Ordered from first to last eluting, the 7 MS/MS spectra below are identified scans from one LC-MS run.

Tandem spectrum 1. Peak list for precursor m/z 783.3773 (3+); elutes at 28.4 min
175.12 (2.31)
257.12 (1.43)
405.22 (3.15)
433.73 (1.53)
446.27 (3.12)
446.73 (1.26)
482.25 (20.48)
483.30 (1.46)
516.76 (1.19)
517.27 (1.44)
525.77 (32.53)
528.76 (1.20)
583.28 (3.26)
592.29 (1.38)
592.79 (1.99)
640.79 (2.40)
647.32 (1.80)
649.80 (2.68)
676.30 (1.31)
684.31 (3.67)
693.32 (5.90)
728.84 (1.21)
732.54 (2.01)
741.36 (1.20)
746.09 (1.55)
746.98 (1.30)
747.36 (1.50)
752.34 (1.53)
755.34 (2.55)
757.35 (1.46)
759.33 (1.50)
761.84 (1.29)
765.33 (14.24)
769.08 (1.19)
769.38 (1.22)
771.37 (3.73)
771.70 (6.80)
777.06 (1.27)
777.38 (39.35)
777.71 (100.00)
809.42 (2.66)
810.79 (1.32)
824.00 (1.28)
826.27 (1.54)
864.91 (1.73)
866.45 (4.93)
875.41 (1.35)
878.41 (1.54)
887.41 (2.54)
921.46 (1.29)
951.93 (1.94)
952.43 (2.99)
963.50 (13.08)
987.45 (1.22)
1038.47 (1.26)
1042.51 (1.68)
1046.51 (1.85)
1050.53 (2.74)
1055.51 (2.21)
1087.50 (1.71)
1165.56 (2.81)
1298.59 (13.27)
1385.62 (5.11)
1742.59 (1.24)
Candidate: QQFRQFGYQDSPGPHEALSR
Estimated confidence: secure, 99%
Precursor error: +0.3 ppm | Explained intensity: 84%
Fragment matches: 175.12 -> y1+; 446.27 -> y4+; 809.42 -> y7+; 405.22 -> y7++; 866.45 -> y8+; 433.73 -> y8++; 963.50 -> y9+; 482.25 -> y9++; 1050.53 -> y10+; 525.77 -> y10++; 1165.56 -> y11+; 583.28 -> y11++; 647.32 -> y12++; 728.84 -> y13++; 757.35 -> y14++; 1046.51 -> y18++; 257.12 -> b2+; 446.73 -> b7++; 1055.51 -> b8+; 592.29 -> b9++; 1298.59 -> b10+; 649.80 -> b10++; 1385.62 -> b11+; 693.32 -> b11++; 887.41 -> b15++; 951.93 -> b16++; 987.45 -> b17++; 1087.50 -> b19++; 516.76 -> y10-H2O++; 875.41 -> b7-NH3+; 1038.47 -> b8-NH3+; 640.79 -> b10-H2O++; 684.31 -> b11-H2O++; 761.84 -> b13-NH3++; 878.41 -> b15-H2O++; 777.38 -> precursor-H2O+++; 777.71 -> precursor-NH3+++; 517.27 -> y10-H2O++ isotope; 592.79 -> b9++ isotope; 952.43 -> b16++ isotope

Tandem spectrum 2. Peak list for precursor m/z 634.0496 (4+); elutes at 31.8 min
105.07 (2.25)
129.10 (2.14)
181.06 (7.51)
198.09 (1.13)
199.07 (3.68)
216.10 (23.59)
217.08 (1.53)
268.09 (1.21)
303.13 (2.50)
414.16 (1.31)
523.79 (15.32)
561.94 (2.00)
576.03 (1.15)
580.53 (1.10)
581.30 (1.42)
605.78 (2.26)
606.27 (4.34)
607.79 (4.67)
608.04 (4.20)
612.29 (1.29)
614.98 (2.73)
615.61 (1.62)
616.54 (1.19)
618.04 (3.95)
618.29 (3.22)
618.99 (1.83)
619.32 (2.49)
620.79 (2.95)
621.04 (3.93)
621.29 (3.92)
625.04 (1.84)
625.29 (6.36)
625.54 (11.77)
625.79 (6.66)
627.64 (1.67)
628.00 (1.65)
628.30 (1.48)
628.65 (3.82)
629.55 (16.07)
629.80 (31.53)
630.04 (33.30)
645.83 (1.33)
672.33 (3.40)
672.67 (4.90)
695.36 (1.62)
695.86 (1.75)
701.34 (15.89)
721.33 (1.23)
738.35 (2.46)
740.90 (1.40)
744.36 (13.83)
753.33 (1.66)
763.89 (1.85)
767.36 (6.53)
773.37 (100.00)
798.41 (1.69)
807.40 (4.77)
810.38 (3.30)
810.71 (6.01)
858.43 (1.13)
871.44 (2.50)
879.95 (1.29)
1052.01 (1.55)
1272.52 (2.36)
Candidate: SQSESC[Carbamidomethyl]LQSHVEDPTFQELRR
Estimated confidence: secure, 99%
Precursor error: +1.2 ppm | Explained intensity: 70%
Fragment matches: 523.79 -> y8++; 581.30 -> y9++; 645.83 -> y10++; 695.36 -> y11++; 763.89 -> y12++; 807.40 -> y13++; 871.44 -> y14++; 618.99 -> y15+++; 672.33 -> y16+++; 701.34 -> y17+++; 744.36 -> y18+++; 773.37 -> y19+++; 612.29 -> y20++++; 216.10 -> b2+; 303.13 -> b3+; 198.09 -> b2-H2O+; 199.07 -> b2-NH3+; 414.16 -> b4-H2O+; 629.55 -> precursor-H2O++++; 629.80 -> precursor-NH3++++; 217.08 -> internal SE; 619.32 -> y15+++ isotope; 630.04 -> precursor-NH3++++ isotope; 672.67 -> y16+++ isotope; 695.86 -> y11++ isotope

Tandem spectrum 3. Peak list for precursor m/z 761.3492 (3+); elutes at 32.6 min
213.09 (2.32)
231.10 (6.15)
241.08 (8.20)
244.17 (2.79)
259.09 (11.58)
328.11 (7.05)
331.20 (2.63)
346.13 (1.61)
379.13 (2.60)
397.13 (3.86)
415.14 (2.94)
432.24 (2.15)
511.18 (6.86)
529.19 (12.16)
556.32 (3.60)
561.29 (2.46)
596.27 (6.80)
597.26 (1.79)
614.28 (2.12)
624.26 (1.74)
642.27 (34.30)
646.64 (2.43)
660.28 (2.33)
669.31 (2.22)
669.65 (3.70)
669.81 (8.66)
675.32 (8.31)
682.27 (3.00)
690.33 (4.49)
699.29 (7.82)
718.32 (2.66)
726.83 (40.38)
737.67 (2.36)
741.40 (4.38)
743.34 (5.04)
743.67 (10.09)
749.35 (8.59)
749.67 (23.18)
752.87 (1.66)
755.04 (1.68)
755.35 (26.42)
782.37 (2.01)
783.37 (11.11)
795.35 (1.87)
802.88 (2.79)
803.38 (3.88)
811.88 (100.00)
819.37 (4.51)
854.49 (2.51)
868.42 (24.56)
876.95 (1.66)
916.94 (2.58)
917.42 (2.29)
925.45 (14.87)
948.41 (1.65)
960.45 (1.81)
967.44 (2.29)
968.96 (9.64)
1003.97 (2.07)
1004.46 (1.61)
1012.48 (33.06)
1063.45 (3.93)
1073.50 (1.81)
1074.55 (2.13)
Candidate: EESSNLGINFKDEEEETSPK
Estimated confidence: secure, 99%
Precursor error: +1.0 ppm | Explained intensity: 79%
Fragment matches: 244.17 -> y2+; 331.20 -> y3+; 432.24 -> y4+; 561.29 -> y5+; 690.33 -> y6+; 819.37 -> y7+; 948.41 -> y8+; 1063.45 -> y9+; 596.27 -> y10++; 669.81 -> y11++; 726.83 -> y12++; 783.37 -> y13++; 811.88 -> y14++; 868.42 -> y15++; 925.45 -> y16++; 968.96 -> y17++; 1012.48 -> y18++; 675.32 -> y18+++; 259.09 -> b2+; 346.13 -> b3+; 660.28 -> b6+; 718.32 -> y12-NH3++; 802.88 -> y14-H2O++; 916.94 -> y16-NH3++; 960.45 -> y17-NH3++; 1003.97 -> y18-NH3++; 241.08 -> b2-H2O+; 328.11 -> b3-H2O+; 415.14 -> b4-H2O+; 529.19 -> b5-H2O+; 642.27 -> b6-H2O+; 699.29 -> b7-H2O+; 1073.50 -> b10-H2O+; 231.10 -> a2+; 755.35 -> precursor-H2O+++; 803.38 -> y14-H2O++ isotope

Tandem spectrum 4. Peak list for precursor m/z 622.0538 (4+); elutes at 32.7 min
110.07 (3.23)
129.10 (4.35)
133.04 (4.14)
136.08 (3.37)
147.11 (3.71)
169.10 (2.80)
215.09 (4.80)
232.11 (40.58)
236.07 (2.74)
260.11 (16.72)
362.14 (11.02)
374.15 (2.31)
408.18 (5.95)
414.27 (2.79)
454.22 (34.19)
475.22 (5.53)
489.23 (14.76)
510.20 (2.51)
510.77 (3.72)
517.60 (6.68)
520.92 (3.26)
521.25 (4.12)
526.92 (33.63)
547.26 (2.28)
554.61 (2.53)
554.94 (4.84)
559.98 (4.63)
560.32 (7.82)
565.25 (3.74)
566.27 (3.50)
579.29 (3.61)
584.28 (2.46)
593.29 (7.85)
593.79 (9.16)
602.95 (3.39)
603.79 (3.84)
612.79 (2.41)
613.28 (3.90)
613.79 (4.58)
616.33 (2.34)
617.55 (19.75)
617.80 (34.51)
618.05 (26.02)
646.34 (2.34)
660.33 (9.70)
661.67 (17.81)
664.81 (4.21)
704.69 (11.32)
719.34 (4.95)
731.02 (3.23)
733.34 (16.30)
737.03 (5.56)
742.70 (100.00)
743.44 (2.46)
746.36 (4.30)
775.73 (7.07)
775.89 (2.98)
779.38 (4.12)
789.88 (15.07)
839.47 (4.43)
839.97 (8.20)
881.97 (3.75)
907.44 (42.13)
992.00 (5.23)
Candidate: C[Carbamidomethyl]VNEGYAQLRHHLPEEYLEK
Estimated confidence: probable, 90%
Precursor error: +0.2 ppm | Explained intensity: 73%
Fragment matches: 147.11 -> y1+; 907.44 -> y7+; 454.22 -> y7++; 510.77 -> y8++; 579.29 -> y9++; 881.97 -> y14++; 992.00 -> y16++; 661.67 -> y16+++; 704.69 -> y17+++; 742.70 -> y18+++; 775.73 -> y19+++; 260.11 -> b2+; 374.15 -> b3+; 664.81 -> b11++; 733.34 -> b12++; 489.23 -> b12+++; 789.88 -> b13++; 526.92 -> b13+++; 129.10 -> y1-H2O+; 133.04 -> a1+; 232.11 -> a2+; 617.55 -> precursor-H2O++++; 617.80 -> precursor-NH3++++; 110.07 -> imm(H); 136.08 -> imm(Y); 618.05 -> precursor-NH3++++ isotope

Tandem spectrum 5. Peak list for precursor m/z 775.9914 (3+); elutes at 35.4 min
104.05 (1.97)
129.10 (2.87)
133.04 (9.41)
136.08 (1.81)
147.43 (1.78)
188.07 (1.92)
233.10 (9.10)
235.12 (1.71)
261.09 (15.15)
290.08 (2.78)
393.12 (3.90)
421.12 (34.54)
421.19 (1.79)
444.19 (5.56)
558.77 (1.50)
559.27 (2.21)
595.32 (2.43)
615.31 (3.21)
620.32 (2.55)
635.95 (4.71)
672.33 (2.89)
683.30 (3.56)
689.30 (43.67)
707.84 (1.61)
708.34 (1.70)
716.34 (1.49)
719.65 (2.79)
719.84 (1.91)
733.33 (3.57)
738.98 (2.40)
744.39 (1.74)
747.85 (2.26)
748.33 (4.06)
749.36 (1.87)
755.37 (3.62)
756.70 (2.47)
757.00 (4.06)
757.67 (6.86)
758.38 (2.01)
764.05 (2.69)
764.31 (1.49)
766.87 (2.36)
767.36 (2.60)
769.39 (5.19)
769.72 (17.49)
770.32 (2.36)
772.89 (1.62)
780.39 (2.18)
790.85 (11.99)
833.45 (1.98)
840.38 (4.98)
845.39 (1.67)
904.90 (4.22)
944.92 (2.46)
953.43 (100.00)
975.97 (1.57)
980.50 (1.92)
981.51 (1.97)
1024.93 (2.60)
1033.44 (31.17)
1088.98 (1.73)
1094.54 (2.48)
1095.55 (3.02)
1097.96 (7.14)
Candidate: MEC[Carbamidomethyl]PEVDC[Carbamidomethyl]EEGWALAKC[Carbamidomethyl]GGK
Estimated confidence: probable, 90%
Precursor error: -0.4 ppm | Explained intensity: 73%
Fragment matches: 421.19 -> y4+; 620.32 -> y6+; 733.33 -> y13++; 790.85 -> y14++; 840.38 -> y15++; 904.90 -> y16++; 953.43 -> y17++; 635.95 -> y17+++; 1033.44 -> y18++; 689.30 -> y18+++; 1097.96 -> y19++; 261.09 -> b2+; 421.12 -> b3+; 129.10 -> y1-H2O+; 944.92 -> y17-NH3++; 1024.93 -> y18-NH3++; 233.10 -> a2+; 393.12 -> a3+; 770.32 -> precursor-NH3+++; 290.08 -> internal EC[Carbamidomethyl]; 444.19 -> internal EGWA; 104.05 -> imm(M); 133.04 -> imm(C(cam))

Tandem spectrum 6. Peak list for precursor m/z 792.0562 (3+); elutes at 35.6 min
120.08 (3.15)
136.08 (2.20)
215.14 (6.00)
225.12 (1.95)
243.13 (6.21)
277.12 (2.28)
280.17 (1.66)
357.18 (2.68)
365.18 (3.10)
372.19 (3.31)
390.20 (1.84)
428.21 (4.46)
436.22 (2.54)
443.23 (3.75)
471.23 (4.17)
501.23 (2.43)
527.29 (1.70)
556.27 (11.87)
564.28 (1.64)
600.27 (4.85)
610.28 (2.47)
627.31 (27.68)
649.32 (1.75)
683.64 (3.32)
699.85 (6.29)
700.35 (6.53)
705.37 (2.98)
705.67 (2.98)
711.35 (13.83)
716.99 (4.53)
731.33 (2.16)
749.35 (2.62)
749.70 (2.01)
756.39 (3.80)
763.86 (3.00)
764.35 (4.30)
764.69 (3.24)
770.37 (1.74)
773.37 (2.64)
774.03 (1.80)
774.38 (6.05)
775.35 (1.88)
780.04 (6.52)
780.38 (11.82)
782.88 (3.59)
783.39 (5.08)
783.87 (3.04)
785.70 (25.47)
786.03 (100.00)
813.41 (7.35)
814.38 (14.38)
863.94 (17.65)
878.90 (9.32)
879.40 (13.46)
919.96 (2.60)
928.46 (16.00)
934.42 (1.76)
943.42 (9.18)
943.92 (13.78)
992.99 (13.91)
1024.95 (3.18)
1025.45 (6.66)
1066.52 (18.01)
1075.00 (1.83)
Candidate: ELFEETNITEDVSAHKENIR
Estimated confidence: probable, 90%
Precursor error: +0.8 ppm | Explained intensity: 29%
Fragment matches: 527.29 -> y9++; 649.32 -> y11++; 699.85 -> y12++; 756.39 -> y13++; 813.41 -> y14++; 863.94 -> y15++; 928.46 -> y16++; 992.99 -> y17++; 1066.52 -> y18++; 711.35 -> y18+++; 243.13 -> b2+; 390.20 -> b3+; 919.96 -> y16-NH3++; 225.12 -> b2-H2O+; 372.19 -> b3-H2O+; 501.23 -> b4-H2O+; 731.33 -> b6-H2O+; 215.14 -> a2+; 357.18 -> internal ENI; 120.08 -> imm(F); 700.35 -> y12++ isotope

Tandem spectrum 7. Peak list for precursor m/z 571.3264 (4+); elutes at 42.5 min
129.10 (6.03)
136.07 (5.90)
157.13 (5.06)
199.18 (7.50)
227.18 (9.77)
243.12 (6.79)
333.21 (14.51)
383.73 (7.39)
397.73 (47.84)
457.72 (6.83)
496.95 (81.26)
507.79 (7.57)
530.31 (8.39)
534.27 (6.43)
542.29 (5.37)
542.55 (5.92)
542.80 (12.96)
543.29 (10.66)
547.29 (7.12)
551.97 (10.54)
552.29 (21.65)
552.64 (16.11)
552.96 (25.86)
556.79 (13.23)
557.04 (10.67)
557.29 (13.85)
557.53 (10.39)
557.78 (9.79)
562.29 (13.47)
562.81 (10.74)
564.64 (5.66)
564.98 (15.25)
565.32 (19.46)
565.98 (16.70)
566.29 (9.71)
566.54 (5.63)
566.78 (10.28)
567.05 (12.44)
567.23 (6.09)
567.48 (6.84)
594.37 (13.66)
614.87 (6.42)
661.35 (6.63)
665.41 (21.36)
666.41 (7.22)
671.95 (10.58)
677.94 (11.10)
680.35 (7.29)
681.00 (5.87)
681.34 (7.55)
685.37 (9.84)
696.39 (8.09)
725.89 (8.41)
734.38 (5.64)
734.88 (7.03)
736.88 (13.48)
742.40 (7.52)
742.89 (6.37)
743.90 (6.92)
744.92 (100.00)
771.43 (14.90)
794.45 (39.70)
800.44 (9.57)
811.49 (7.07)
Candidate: GLRPGLAEPYVKVQLMLNQR
Estimated confidence: probable, 90%
Precursor error: +1.6 ppm | Explained intensity: 42%
Fragment matches: 530.31 -> y4+; 661.35 -> y5+; 614.87 -> y10++; 696.39 -> y11++; 744.92 -> y12++; 496.95 -> y12+++; 594.37 -> b6+; 665.41 -> b7+; 333.21 -> b7++; 794.45 -> b8+; 397.73 -> b8++; 800.44 -> y13-H2O++; 136.07 -> imm(Y)

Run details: Recorded for this sample: run type: standard. Dissociation method: HCD. Material: synthetic peptides.